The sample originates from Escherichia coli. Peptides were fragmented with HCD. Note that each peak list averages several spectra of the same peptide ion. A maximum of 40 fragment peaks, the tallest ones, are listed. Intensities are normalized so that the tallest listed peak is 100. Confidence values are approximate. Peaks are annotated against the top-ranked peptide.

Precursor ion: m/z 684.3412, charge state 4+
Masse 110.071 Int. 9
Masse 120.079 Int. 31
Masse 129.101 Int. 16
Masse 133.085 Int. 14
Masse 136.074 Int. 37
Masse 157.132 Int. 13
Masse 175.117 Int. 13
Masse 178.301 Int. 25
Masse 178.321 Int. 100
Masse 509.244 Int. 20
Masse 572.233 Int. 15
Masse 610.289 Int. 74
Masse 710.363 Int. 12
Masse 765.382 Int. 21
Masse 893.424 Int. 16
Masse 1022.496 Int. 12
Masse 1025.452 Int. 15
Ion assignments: y5+ (610.289), imm. Y (136.074), b7+ (765.382), y4+ (509.244), y9+ (1025.452), y1+ (175.117), imm. H (110.071)
Likeliest peptide: DAQHTVLQQVEYLALDNSVTGYNR, strong, 90%
Elemental formula: C118H184N34O41 | Theoretical neutral mass: 2733.3358 Da | Intensity explained: 43% | Protein match: Probable deoxycholate-binding periplasmic protein YgiS (ygiS, Q46863) | Protein positions: 233-256 | Organism: Escherichia coli | Stretches of unproven order: D1-L7, Q8-L15, D16-V19, G21-N23